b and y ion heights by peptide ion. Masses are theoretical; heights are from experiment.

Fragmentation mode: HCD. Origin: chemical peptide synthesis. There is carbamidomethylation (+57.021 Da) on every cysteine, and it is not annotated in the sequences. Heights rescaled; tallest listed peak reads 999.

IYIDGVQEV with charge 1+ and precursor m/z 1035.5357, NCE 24
#1 118.086 <30> (y1)
#2 277.155 <110> (b2)
#3 375.187 <480> (y3)
#4 390.239 <70> (b3)
#5 474.256 <50> (y4)
#6 505.266 <110> (b4)
#7 531.277 <130> (y5)
#8 562.287 <130> (b5)
#9 646.304 <270> (y6)
#10 661.356 <999> (b6)
#11 759.388 <370> (y7)
#12 789.414 <569> (b7)
#13 918.457 <889> (b8)
#14 922.452 <50> (y8)

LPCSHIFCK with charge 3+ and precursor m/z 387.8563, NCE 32
#1 147.113 <490> (y1)
#2 211.144 <40> (b2)
#3 298.136 <110> (b5(2+))
#4 307.143 <939> (y2)
#5 352.681 <150> (y5(2+))
#6 396.197 <110> (y6(2+))
#7 454.212 <999> (y3)
#8 458.207 <70> (b4)
#9 476.212 <450> (y7(2+))
#10 524.739 <629> (y8(2+))
#11 567.296 <500> (y4)
#12 595.266 <470> (b5)
#13 704.355 <190> (y5)
#14 708.350 <40> (b6)
#15 791.387 <410> (y6)
#16 951.418 <370> (y7)

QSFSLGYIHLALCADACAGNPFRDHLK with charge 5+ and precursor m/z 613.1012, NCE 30
#1 147.113 <190> (y1)
#2 216.098 <100> (b2)
#3 260.197 <140> (y2)
#4 363.166 <70> (b3)
#5 397.256 <120> (y3)
#6 438.884 <130> (y11(3+))
#7 450.198 <20> (b4)
#8 456.756 <130> (y7(2+))
#9 512.283 <20> (y4)
#10 513.778 <50> (y8(2+))
#11 517.259 <20> (b9(2+))
#12 542.288 <430> (y9(2+))
#13 563.282 <20> (b5)
#14 573.801 <50> (b10(2+))
#15 577.807 <959> (y10(2+))
#16 609.319 <270> (b11(2+))
#17 657.822 <999> (y11(2+))
#18 665.861 <210> (b12(2+))
#19 668.384 <30> (y5)
#20 693.341 <729> (y12(2+))
#21 745.877 <70> (b13(2+))
#22 750.854 <370> (y13(2+))
#23 781.395 <70> (b14(2+))
#24 786.373 <200> (y14(2+))
#25 838.909 <50> (b15(2+))
#26 871.434 <60> (y23(3+))
#27 896.451 <40> (b8)
#28 912.505 <120> (y7)
#29 1083.569 <50> (y9)
#30 1217.631 <50> (b11)
#31 1314.637 <50> (y11)

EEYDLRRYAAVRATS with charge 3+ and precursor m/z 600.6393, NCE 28
#1 481.738 <666> (b7(2+))
#2 604.341 <666> (y6)
#3 632.368 <999> (y11(2+))
#4 675.378 <333> (y7)
#5 838.442 <333> (y8)

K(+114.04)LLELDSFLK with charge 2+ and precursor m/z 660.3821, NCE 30
#1 147.113 <200> (y1)
#2 260.197 <160> (y2)
#3 356.229 <300> (b2)
#4 407.265 <50> (y3)
#5 469.313 <280> (b3)
#6 494.297 <150> (y4)
#7 598.356 <90> (b4)
#8 609.324 <160> (y5)
#9 711.440 <60> (b5)
#10 722.408 <200> (y6)
#11 826.467 <50> (b6)
#12 851.451 <370> (y7)
#13 913.499 <60> (b7)
#14 964.535 <999> (y8)
#15 1060.567 <130> (b8)
#16 1077.619 <180> (y9)
#17 1173.651 <100> (b9)

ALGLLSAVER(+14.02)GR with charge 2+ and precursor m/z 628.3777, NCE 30
#1 175.119 <220> (y1)
#2 185.128 <330> (b2)
#3 232.140 <180> (y2)
#4 242.150 <999> (b3)
#5 355.234 <829> (b4)
#6 402.257 <619> (y3)
#7 451.264 <180> (y8(2+))
#8 468.318 <50> (b5)
#9 507.806 <150> (y9(2+))
#10 531.300 <70> (y4)
#11 536.317 <719> (y10(2+))
#12 592.859 <210> (y11(2+))
#13 630.368 <60> (y5)
#14 701.405 <190> (y6)
#15 725.456 <60> (b8)
#16 788.437 <460> (y7)
#17 854.498 <50> (b9)
#18 901.521 <320> (y8)
#19 1024.615 <70> (b10)
#20 1071.627 <90> (y10)
#21 1081.636 <190> (b11)

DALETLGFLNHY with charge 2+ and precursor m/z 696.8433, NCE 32
#1 182.081 <190> (y1)
#2 187.071 <559> (b2)
#3 300.155 <480> (b3)
#4 319.140 <430> (y2)
#5 429.198 <150> (b4)
#6 433.183 <320> (y3)
#7 530.246 <140> (b5)
#8 546.267 <220> (y4)
#9 547.269 <30> (y9(2+))
#10 643.330 <20> (b6)
#11 693.336 <160> (y5)
#12 700.351 <30> (b7)
#13 750.357 <999> (y6)
#14 863.441 <410> (y7)
#15 964.489 <719> (y8)
#16 1093.531 <360> (y9)
#17 1206.615 <50> (y10)

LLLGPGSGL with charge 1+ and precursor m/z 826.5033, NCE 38
#1 132.102 <70> (y1)
#2 189.123 <130> (y2)
#3 227.175 <320> (b2)
#4 276.155 <170> (y3)
#5 333.177 <90> (y4)
#6 340.259 <10> (b3)
#7 397.281 <30> (b4)
#8 430.230 <999> (y5)
#9 487.251 <390> (y6)
#10 600.335 <30> (y7)

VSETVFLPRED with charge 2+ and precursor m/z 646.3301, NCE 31
#1 187.108 <100> (b2)
#2 316.150 <40> (b3)
#3 417.198 <140> (b4)
#4 419.188 <30> (y3)
#5 516.241 <549> (y4)
#6 629.325 <270> (y5)
#7 776.394 <999> (y6)
#8 875.462 <260> (y7)
#9 976.510 <260> (y8)
#10 1105.552 <100> (y9)
#11 1192.584 <100> (y10)

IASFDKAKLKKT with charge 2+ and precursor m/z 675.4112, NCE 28
#1 185.128 <120> (b2)
#2 248.160 <280> (y2)
#3 272.160 <60> (b3)
#4 376.255 <80> (y3)
#5 489.340 <50> (y4)
#6 534.256 <60> (b5)
#7 539.835 <40> (y9(2+))
#8 551.835 <140> (b10(2+))
#9 583.351 <340> (y10(2+))
#10 615.882 <999> (b11(2+))
#11 617.434 <50> (y5)
#12 618.869 <230> (y11(2+))
#13 662.351 <20> (b6)
#14 688.472 <50> (y6)
#15 733.388 <70> (b7)
#16 816.567 <90> (y7)
#17 861.483 <80> (b8)
#18 931.594 <70> (y8)
#19 974.567 <130> (b9)
#20 1078.662 <40> (y9)
#21 1102.662 <190> (b10)
#22 1165.694 <90> (y10)
#23 1236.731 <30> (y11)

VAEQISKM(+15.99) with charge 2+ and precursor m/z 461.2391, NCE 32
#1 166.053 <649> (y1)
#2 171.113 <719> (b2)
#3 294.148 <490> (y2)
#4 300.155 <110> (b3)
#5 311.665 <30> (y5(2+))
#6 381.180 <999> (y3)
#7 428.214 <80> (b4)
#8 494.264 <529> (y4)
#9 541.298 <130> (b5)
#10 622.323 <220> (y5)
#11 751.365 <320> (y6)
#12 822.403 <440> (y7)

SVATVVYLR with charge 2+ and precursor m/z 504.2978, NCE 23
#1 175.119 <20> (y1)
#2 187.108 <450> (b2)
#3 258.145 <150> (b3)
#4 288.203 <20> (y2)
#5 325.205 <20> (y5(2+))
#6 359.193 <90> (b4)
#7 375.729 <20> (y6(2+))
#8 411.248 <70> (y7(2+))
#9 451.266 <130> (y3)
#10 458.261 <40> (b5)
#11 550.335 <400> (y4)
#12 557.329 <20> (b6)
#13 649.403 <270> (y5)
#14 750.451 <360> (y6)
#15 821.488 <999> (y7)

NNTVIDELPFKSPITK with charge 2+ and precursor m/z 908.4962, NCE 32
#1 147.113 <148> (y1)
#2 229.093 <715> (b2)
#3 248.160 <308> (y2)
#4 330.141 <456> (b3)
#5 429.209 <210> (b4)
#6 458.297 <395> (y4)
#7 542.293 <99> (b5)
#8 545.329 <284> (y5)
#9 637.853 <49> (y11(2+))
#10 673.424 <123> (y6)
#11 694.395 <49> (y12(2+))
#12 743.929 <49> (y13(2+))
#13 786.363 <62> (b7)
#14 794.453 <74> (y14(2+))
#15 820.493 <62> (y7)
#16 917.545 <999> (y8)
#17 1030.630 <222> (y9)
#18 1143.568 <37> (b10)
#19 1159.672 <247> (y10)
#20 1274.699 <506> (y11)
#21 1358.695 <49> (b12)
#22 1387.783 <579> (y12)
#23 1486.852 <160> (y13)
#24 1587.899 <37> (y14)

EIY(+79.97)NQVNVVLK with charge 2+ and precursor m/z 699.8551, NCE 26
#1 147.113 <380> (y1)
#2 243.134 <160> (b2)
#3 260.197 <589> (y2)
#4 359.265 <699> (y3)
#5 457.277 <20> (y8(2+))
#6 458.334 <230> (y4)
#7 572.377 <999> (y5)
#8 578.792 <120> (y9(2+))
#9 600.207 <100> (b4)
#10 635.334 <90> (y10(2+))
#11 671.445 <779> (y6)
#12 728.265 <70> (b5)
#13 799.504 <350> (y7)
#14 827.333 <60> (b6)
#15 913.547 <450> (y8)
#16 941.376 <20> (b7)
#17 1040.445 <60> (b8)
#18 1139.513 <90> (b9)
#19 1156.576 <589> (y9)